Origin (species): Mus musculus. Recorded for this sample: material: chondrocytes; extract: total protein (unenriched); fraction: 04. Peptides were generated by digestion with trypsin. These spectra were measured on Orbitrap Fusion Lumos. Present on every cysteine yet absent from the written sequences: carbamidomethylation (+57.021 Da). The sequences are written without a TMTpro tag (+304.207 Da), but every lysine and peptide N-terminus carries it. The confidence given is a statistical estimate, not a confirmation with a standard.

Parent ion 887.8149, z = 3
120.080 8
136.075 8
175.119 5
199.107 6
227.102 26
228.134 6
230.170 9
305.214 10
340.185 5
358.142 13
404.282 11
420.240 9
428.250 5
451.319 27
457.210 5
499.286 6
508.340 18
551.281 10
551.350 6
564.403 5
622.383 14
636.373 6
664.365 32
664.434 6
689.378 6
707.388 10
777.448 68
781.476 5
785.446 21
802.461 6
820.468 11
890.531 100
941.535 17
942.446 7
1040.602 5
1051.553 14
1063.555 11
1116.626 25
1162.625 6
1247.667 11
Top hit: DMIILPEMVGSMVGVYNGK
Confidence: 99%
Competing matches: none
Formula: C106[13C]14H199N23[15N]4O33S3
Explained intensity: 75%
Backbone bonds with an ion: 13 of 18
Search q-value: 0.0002
From protein: Small ribosomal subunit protein uS19 (Rps15, P62843)
Organism: Mus musculus
Neutral mass: 2660.423 Da
Order not shown by the fragments: P6-E7, V9-M12, G14-V15
Fragment matches: 136.075 [immonium Y]; 199.107 [int(PE-CO)]; 227.102 [int(PE)]; 305.214 [cleaved tag]; 340.185 [int(LPE)]; 358.142 [int(PEM)]; 420.240 [b1]; 451.319 [y1]; 457.210 [int(PEMV)]; 508.340 [y2]; 551.281 [b2]; 622.383 [y3]; 636.373 [a3]; 664.365 [b3]; 777.448 [b4]; 785.446 [y4]; 890.531 [b5]; 941.535 [y6]; 1040.602 [y7]; 1116.626 [b7]; 1247.667 [b8]